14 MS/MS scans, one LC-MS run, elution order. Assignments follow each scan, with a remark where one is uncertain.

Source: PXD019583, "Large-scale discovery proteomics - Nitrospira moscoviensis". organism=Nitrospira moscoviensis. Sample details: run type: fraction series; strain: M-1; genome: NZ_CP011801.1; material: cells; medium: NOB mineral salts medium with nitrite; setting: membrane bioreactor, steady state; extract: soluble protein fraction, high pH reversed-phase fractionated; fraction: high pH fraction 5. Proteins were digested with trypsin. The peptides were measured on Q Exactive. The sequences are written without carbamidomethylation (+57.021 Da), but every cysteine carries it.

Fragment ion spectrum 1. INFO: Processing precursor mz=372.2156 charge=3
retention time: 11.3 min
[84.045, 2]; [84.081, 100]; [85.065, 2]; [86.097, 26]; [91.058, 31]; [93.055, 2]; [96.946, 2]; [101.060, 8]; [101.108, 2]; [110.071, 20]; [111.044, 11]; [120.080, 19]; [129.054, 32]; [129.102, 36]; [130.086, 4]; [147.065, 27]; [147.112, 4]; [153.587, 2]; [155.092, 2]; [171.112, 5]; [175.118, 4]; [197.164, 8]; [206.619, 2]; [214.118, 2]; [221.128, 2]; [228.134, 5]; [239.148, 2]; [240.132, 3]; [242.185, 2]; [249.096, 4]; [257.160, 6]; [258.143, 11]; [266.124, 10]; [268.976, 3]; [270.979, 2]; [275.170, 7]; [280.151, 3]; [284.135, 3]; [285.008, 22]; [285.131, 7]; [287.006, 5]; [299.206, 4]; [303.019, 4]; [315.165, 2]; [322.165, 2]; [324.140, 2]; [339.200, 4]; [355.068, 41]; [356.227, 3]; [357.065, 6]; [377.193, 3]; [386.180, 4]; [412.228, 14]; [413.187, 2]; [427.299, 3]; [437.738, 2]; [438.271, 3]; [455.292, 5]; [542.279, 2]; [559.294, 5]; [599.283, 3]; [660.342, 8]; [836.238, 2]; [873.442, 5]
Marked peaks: 84.045 -> immonium Q-NH3, 84.081 -> immonium K-NH3, 86.097 -> immonium L/I, 101.108 -> a1, 110.071 -> immonium H, 120.080 -> immonium F, 129.102 -> y1-H2O, 130.086 -> y1-NH3, 147.112 -> y1, 206.619 -> y3++, 214.118 -> int GGV, 228.134 -> int LGG, 242.185 -> b2, 257.160 -> y2-H2O, 258.143 -> y2-NH3, 275.170 -> y2, 280.151 -> y4++, 299.206 -> b3, 315.165 -> int GGVT, 322.165 -> y5-NH3++, 339.200 -> b4-NH3, 356.227 -> b4, 386.180 -> int TFH, 412.228 -> y3, 427.299 -> a5, 438.271 -> b5-NH3, 455.292 -> b5, 559.294 -> y4, 660.342 -> y5
Best candidate: KLGGVTFHQK
Match confidence: very high, 99%
Mods: none
Error: -4.0 ppm
Matched intensity: 54%
From protein: Glycine--tRNA ligase beta subunit (glyS, A0A0K2GG37)
Protein positions: 379-388
Residues the ladder does not order: K1-L2

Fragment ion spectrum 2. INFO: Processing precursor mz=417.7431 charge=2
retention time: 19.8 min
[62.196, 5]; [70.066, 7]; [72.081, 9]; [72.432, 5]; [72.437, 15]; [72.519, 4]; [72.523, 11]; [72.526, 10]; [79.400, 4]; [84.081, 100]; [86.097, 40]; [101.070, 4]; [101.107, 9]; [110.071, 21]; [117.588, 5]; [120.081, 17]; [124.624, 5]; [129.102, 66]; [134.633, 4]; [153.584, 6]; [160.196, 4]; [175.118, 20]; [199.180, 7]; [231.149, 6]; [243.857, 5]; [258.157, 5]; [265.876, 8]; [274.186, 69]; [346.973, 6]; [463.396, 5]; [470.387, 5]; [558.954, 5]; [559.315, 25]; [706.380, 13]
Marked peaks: 72.081 -> immonium V, 84.081 -> immonium K-NH3, 86.097 -> immonium L/I, 101.107 -> a1, 120.081 -> immonium F, 175.118 -> y1, 258.157 -> b2-H2O, 274.186 -> y2, 559.315 -> y5, 706.380 -> y6
Best candidate: KFLGDVR
Match confidence: very high, 98%
Mods: none
Error: -5.1 ppm
Matched intensity: 58%
From protein: Lipoprotein (NITMOv2_4015, A0A0K2GHT1)
Protein positions: 188-194
Residues the ladder does not order: L3-D5

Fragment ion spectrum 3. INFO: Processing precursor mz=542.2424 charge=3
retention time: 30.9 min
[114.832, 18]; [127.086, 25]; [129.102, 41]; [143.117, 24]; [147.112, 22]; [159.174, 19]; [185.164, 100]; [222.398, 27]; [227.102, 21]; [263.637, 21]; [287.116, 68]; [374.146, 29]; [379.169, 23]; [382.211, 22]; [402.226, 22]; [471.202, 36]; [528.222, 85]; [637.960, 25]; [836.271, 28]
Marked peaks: 185.164 -> a2, 227.102 -> y4-H2O++, 287.116 -> y2, 374.146 -> y3, 379.169 -> int GPSH, 471.202 -> y4, 528.222 -> y5
Best candidate: LVGHDGM(+15.99)GGSGLGPSHM
Match confidence: high, 90%
Mods: oxidation on M7
Error: -4.9 ppm
Matched intensity: 55%
From protein: MoaD/ThiS family protein (NITMOv2_4344, A0A0K2GIE7)
Protein positions: 75-91
Residues the ladder does not order: L1-L12, H16-M17

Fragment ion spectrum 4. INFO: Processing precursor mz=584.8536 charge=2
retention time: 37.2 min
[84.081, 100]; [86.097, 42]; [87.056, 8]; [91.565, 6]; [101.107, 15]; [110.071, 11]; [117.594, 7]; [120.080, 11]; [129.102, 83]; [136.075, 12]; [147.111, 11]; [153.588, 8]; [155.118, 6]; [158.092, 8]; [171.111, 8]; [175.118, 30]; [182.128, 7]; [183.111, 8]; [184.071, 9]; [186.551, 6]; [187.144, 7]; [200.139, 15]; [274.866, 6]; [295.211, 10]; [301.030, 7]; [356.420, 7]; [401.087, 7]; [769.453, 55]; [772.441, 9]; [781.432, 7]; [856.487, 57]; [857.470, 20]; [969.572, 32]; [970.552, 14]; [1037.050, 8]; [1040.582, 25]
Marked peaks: 84.081 -> immonium K-NH3, 86.097 -> immonium L/I, 101.107 -> a1, 158.092 -> y1-NH3, 175.118 -> y1, 182.128 -> b2-H2O, 183.111 -> b2-NH3, 200.139 -> b2, 295.211 -> b3-H2O, 769.453 -> y7, 856.487 -> y8, 969.572 -> y9
Best candidate: KAISPLEAAIR
Match confidence: high, 90%
Mods: none
Error: -4.2 ppm
Matched intensity: 55%
From protein: RNA polymerase sigma factor SigA (rpoD, A0A0K2G9K6)
Protein positions: 518-528
Residues the ladder does not order: K1-A2, P5-I10

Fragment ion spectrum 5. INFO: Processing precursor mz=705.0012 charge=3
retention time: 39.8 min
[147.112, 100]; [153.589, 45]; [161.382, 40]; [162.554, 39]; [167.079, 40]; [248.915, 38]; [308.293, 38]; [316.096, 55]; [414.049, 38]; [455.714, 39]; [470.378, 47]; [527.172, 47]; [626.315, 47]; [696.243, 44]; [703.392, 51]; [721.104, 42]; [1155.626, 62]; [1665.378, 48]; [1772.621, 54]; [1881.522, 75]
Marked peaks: 147.112 -> y1, 316.096 -> b3-NH3, 703.392 -> y12++, 1155.626 -> y10
Best candidate: QGM(+15.99)MDEHIEVGHRFPSVK
Match confidence: low, 50%
Other possibilities: QGMM(+15.99)DEHIEVGHRFPSVK - very low, 10%

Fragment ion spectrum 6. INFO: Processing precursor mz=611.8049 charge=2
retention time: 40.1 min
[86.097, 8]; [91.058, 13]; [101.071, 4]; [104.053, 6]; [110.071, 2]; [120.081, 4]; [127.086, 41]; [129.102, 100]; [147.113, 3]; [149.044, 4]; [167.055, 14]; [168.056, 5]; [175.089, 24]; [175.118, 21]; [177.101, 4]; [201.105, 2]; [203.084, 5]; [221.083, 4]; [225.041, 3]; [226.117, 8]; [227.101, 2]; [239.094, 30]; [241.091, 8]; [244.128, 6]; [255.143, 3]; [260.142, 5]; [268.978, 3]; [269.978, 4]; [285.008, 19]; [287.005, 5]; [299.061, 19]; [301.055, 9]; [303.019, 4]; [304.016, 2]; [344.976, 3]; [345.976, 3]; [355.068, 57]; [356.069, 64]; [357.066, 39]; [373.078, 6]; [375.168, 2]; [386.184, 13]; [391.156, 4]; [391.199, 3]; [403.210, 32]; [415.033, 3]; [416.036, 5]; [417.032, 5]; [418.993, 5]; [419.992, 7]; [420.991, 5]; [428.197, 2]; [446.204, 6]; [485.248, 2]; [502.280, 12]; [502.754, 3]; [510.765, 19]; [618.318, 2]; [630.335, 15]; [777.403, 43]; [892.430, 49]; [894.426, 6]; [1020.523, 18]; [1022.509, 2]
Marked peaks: 101.071 -> immonium Q, 104.053 -> immonium M, 120.081 -> immonium F, 175.089 -> a2, 175.118 -> y1, 203.084 -> b2, 375.168 -> int MKD, 386.184 -> y3-NH3, 391.156 -> int DFQ, 391.199 -> int KDF, 403.210 -> y3, 428.197 -> b4-H2O, 446.204 -> b4, 485.248 -> y4-NH3, 502.280 -> y4, 510.765 -> y8++, 630.335 -> y5, 777.403 -> y6, 892.430 -> y7, 1020.523 -> y8
Best candidate: AMKDFQVPMR
Match confidence: very high, 99%
Mods: none
Error: -3.7 ppm
Matched intensity: 34%
From protein: DNA-directed RNA polymerase subunit alpha (rpoA, A0A0K2G9L2)
Protein positions: 4-13
Residues the ladder does not order: A1-M2, P8-M9

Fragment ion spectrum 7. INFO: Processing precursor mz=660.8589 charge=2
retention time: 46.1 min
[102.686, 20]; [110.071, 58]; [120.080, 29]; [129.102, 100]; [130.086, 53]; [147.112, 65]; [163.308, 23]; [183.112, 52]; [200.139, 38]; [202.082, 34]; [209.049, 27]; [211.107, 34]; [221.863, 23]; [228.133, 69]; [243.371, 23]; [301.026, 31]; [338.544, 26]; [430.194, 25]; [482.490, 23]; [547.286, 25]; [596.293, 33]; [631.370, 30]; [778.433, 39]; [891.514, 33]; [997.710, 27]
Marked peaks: 120.080 -> immonium F, 129.102 -> y1-H2O, 130.086 -> y1-NH3, 147.112 -> y1, 200.139 -> a2, 202.082 -> int NS, 211.107 -> b2-NH3, 228.133 -> b2, 430.194 -> b4, 547.286 -> y10++, 631.370 -> y6, 778.433 -> y7, 891.514 -> y8
Best candidate: LNSDLFGKDLAK
Match confidence: high, 90%
Mods: none
Error: -4.0 ppm
Matched intensity: 61%
From protein: Glutamate synthase [NADPH] large chain (gltB, A0A0K2GHL8)
Protein positions: 275-286
Residues the ladder does not order: L1-N2, S3-D4, G7-A11

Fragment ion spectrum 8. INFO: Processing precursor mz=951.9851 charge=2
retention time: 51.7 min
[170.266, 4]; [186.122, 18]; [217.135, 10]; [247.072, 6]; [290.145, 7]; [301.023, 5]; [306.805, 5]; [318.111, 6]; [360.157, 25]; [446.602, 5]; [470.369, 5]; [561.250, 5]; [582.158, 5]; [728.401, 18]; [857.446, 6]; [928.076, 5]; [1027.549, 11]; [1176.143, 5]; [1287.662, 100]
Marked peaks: 186.122 -> int GK, 217.135 -> a2, 247.072 -> int MD, 318.111 -> int MDA, 360.157 -> b3, 728.401 -> y7, 857.446 -> y8, 1027.549 -> y10, 1287.662 -> y12
Best candidate: LMDAGKPYGIEPIGSQAR
Match confidence: high, 90%
Mods: none
Error: -5.9 ppm
Matched intensity: 79%
From protein: Putative Aminomethyltransferase, glycine cleavage system T protein (NITMOv2_0944, A0A0K2G8U3)
Protein positions: 224-241
Residues the ladder does not order: L1-D3, A4-K6, P7-Y8, G9-I10, P12-R18

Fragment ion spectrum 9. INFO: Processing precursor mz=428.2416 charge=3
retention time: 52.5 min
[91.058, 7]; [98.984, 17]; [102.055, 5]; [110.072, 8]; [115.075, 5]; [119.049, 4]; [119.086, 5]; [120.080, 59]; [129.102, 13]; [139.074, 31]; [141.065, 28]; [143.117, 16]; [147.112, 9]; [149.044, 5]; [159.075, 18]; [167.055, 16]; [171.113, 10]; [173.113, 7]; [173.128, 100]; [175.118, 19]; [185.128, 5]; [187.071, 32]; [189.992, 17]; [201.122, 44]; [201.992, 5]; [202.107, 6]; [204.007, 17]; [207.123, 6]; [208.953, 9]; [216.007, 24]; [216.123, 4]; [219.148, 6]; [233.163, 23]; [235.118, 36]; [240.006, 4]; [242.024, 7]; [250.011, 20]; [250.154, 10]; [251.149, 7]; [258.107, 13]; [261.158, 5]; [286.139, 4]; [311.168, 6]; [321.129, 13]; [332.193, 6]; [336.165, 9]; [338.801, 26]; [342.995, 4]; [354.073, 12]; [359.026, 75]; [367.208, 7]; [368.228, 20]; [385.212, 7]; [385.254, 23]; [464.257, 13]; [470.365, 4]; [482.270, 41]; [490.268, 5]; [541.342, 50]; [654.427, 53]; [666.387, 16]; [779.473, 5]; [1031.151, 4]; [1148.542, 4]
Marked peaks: 110.072 -> immonium H, 120.080 -> immonium F, 129.102 -> y1-H2O, 147.112 -> y1, 159.075 -> a2, 187.071 -> b2, 258.107 -> b3, 286.139 -> int DAV, 332.193 -> int FLA, 336.165 -> int PHT, 367.208 -> y3-H2O, 464.257 -> y4-H2O, 482.270 -> y4, 666.387 -> y6, 779.473 -> y7
Best candidate: ADAVFLALPHTK
Match confidence: very high, 99%
Mods: none
Error: -4.0 ppm
Matched intensity: 23%
From protein: N-acetyl-gamma-glutamyl-phosphate reductase (argC, A0A0K2GB54)
Protein positions: 71-82
Residues the ladder does not order: A1-D2, V4-F5, A7-L8, P9-T11

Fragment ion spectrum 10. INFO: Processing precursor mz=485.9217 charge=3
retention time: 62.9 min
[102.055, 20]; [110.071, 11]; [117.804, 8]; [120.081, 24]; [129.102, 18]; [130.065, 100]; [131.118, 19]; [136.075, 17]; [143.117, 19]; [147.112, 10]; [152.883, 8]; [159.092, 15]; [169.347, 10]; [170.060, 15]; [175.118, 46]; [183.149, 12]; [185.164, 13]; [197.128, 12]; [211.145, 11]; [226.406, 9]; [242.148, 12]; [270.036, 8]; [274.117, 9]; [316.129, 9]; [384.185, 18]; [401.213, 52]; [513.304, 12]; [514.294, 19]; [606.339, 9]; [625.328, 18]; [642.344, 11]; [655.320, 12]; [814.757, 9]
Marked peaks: 102.055 -> immonium E, 159.092 -> immonium W, 175.118 -> y1, 242.148 -> b2, 384.185 -> y3-NH3, 401.213 -> y3, 514.294 -> y4, 625.328 -> y5-NH3
Best candidate: LQSWEAVQIPER
Match confidence: high, 90%
Mods: none
Error: -5.8 ppm
Matched intensity: 34%
From protein: Putative Efflux transporter, membrane fusion protein (NITMOv2_4292, A0A0K2GIH5)
Protein positions: 36-47
Residues the ladder does not order: L1-Q2, S3-Q8, P10-E11

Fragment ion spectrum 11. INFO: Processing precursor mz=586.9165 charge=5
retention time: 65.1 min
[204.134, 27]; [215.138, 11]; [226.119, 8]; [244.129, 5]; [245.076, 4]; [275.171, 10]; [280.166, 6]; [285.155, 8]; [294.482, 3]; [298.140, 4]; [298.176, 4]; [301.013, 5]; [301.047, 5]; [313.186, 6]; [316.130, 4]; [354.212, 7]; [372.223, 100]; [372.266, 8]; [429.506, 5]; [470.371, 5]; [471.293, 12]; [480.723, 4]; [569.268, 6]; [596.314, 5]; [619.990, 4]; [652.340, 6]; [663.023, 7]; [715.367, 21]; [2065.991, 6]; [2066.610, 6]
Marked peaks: 204.134 -> y2, 215.138 -> int TL, 226.119 -> int PAG, 245.076 -> int ED, 275.171 -> y3, 280.166 -> int PVT-H2O, 285.155 -> y6-NH3++, 298.176 -> int PVT, 313.186 -> int AIQ, 316.130 -> b2, 354.212 -> y4-H2O, 372.223 -> y4, 471.293 -> y5, 569.268 -> b9++, 715.367 -> y7
Best candidate: WEDIKQEHAIQKPVTLSVIEDVPAGK
Match confidence: high, 90%
Mods: none
Error: -3.0 ppm
Matched intensity: 75%
From protein: Molybdopterin molybdenumtransferase (moeA, A0A0K2GGH8)
Protein positions: 67-92
Residues the ladder does not order: W1-E2, D3-A9, I10-I19, E20-D21, G25-K26

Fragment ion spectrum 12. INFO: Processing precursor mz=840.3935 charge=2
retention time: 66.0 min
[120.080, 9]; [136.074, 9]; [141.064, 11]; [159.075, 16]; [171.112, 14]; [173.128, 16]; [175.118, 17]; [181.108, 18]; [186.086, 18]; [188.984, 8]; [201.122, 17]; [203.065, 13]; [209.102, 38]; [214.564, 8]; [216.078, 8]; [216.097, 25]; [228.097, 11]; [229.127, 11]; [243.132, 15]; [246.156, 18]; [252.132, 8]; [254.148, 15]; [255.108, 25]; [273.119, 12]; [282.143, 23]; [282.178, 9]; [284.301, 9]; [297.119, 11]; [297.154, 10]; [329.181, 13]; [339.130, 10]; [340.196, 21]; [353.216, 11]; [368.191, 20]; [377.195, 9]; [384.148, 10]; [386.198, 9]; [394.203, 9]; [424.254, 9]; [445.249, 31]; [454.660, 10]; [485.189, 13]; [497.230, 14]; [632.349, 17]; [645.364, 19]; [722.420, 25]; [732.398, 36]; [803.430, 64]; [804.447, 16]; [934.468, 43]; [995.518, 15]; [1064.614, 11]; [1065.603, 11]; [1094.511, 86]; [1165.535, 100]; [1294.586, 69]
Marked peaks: 141.064 -> int AS-H2O, 159.075 -> int AS, 173.128 -> int SL-CO, 175.118 -> y1, 186.086 -> b3, 201.122 -> int SL, 216.097 -> int GAS, 229.127 -> y2-NH3, 243.132 -> int LE, 246.156 -> y2, 255.108 -> b4-H2O, 273.119 -> b4, 329.181 -> int GASL, 368.191 -> b5-H2O, 386.198 -> b5, 445.249 -> y4, 497.230 -> b6-H2O, 645.364 -> y6, 732.398 -> y7, 803.430 -> y8, 934.468 -> y9, 1094.511 -> y10, 1165.535 -> y11, 1294.586 -> y12
Best candidate: GGASLEACMASSIAQAR
Match confidence: very high, 99%
Mods: only the fixed ones
Error: -2.5 ppm
Matched intensity: 63%
From protein: Putative 3-hydroxyisobutyrate dehydrogenase (NITMOv2_2331, A0A0K2GCR0)
Protein positions: 118-134
Residues the ladder does not order: G1-A3, S12-I13, A14-Q15

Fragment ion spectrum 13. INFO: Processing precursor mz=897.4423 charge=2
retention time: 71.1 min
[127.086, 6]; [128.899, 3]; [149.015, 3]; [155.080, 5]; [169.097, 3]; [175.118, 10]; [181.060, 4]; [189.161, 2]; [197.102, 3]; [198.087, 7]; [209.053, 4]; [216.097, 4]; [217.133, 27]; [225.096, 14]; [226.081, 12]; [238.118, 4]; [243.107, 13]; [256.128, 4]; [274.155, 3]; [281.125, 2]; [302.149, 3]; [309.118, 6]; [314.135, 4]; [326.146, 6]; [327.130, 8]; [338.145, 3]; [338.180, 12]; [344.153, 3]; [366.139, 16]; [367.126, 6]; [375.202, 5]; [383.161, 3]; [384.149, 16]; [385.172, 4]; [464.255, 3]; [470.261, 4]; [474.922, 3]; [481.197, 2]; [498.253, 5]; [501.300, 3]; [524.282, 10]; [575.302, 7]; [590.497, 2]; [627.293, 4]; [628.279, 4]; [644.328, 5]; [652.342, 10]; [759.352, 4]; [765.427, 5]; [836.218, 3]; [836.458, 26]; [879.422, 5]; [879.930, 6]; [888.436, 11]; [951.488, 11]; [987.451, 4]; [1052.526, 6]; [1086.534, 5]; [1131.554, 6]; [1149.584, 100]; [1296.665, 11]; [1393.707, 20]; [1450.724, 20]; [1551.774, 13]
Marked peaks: 127.086 -> int GP-CO, 155.080 -> int GP, 175.118 -> y1, 198.087 -> int NT-H2O, 216.097 -> int NT, 225.096 -> b2-H2O, 226.081 -> b2-NH3, 238.118 -> int TGP-H2O, 243.107 -> b2, 256.128 -> int TGP, 302.149 -> int GPF, 314.135 -> int PTD, 326.146 -> b3-H2O, 327.130 -> b3-NH3, 338.180 -> y2, 344.153 -> b3, 383.161 -> b4-H2O, 384.149 -> b4-NH3, 385.172 -> int PTDA, 481.197 -> b5-NH3, 498.253 -> int PTDAI, 524.282 -> y4, 575.302 -> y10++, 627.293 -> b6-H2O, 628.279 -> b6-NH3, 652.342 -> y5, 765.427 -> y6, 836.458 -> y7, 888.436 -> parent-H2O++, 951.488 -> y8, 1052.526 -> y9, 1149.584 -> y10, 1296.665 -> y11, 1393.707 -> y12, 1450.724 -> y13, 1551.774 -> y14
Best candidate: QNTGPFPTDAIQSVYR
Match confidence: very high, 99%
Mods: none
Error: -2.4 ppm
Matched intensity: 74%
From protein: Bifunctional chorismate mutase/prephenate dehydratase (pheA, A0A0K2G777)
Protein positions: 62-77
Residues the ladder does not order: Q1-N2, S13-V14

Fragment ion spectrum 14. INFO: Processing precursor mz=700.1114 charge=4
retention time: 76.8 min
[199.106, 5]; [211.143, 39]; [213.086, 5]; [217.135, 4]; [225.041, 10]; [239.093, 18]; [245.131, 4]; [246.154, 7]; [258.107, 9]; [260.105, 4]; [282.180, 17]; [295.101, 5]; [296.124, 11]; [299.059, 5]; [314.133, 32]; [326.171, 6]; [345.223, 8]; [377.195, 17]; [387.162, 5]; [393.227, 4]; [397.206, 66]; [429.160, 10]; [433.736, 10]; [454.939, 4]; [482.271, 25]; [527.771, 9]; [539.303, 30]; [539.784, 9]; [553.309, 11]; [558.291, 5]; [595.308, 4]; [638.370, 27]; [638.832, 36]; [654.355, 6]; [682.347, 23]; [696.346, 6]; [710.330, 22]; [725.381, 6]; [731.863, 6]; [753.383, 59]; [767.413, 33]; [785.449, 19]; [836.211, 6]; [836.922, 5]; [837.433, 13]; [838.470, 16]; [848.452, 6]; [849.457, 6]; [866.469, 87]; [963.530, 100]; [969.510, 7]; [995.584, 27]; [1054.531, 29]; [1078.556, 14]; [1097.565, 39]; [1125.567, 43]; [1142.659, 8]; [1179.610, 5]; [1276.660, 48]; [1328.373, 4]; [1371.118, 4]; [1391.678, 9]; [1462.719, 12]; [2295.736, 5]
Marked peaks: 199.106 -> int PT, 211.143 -> int PI, 213.086 -> int DP, 217.135 -> int LM-CO, 245.131 -> int LM, 246.154 -> y2, 260.105 -> int MGA, 282.180 -> int API, 296.124 -> int DPT-H2O, 314.133 -> int DPT, 326.171 -> int PVE, 345.223 -> y3, 377.195 -> b7++, 397.206 -> int GPIE, 429.160 -> int DPTD, 433.736 -> b8++, 482.271 -> y9++, 527.771 -> b10++, 539.303 -> y5, 539.784 -> y10++, 553.309 -> b5, 558.291 -> y16+++, 595.308 -> int PIADPT, 638.370 -> y6, 638.832 -> y12++, 654.355 -> a6, 682.347 -> b6, 696.346 -> y13++, 731.863 -> y14++, 753.383 -> b7, 767.413 -> y7, 836.922 -> y16++, 838.470 -> a8, 848.452 -> b8-H2O, 849.457 -> b8-H2O M+1, 866.469 -> b8, 963.530 -> y9, 1054.531 -> b10, 1078.556 -> y10, 1097.565 -> a11, 1125.567 -> b11, 1179.610 -> y11, 1276.660 -> y12, 1391.678 -> y13, 1462.719 -> y14
Best candidate: RGPIEEALMGAPIADPTDPVEVGHVAR
Match confidence: very high, 98%
Mods: none
Error: -2.3 ppm
Matched intensity: 84%
From protein: Putative NiFe hydrogenase large subunit (NITMOv2_1640, A0A088NAA0)
Protein positions: 478-504
Residues the ladder does not order: R1-E5, M9-G10, P12-I13, P19-V20, G23-H24, A26-R27